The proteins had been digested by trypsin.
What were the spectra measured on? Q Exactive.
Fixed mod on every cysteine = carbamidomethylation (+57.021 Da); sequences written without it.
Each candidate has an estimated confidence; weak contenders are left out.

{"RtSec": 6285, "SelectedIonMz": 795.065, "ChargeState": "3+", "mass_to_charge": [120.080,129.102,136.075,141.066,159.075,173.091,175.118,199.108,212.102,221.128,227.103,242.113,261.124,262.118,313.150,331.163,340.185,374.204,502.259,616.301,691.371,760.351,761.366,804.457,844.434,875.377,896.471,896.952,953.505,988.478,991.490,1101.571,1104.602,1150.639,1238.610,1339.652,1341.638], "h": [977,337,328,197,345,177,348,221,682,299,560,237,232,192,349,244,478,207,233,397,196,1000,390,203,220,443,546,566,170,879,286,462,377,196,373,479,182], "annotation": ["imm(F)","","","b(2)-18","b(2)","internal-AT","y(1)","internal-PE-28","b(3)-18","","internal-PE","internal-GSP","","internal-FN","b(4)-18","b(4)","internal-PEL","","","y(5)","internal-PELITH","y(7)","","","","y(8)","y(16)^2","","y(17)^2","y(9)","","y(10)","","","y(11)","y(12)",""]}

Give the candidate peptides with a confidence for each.
ASATFNPELITHILDGSPENTR - near certain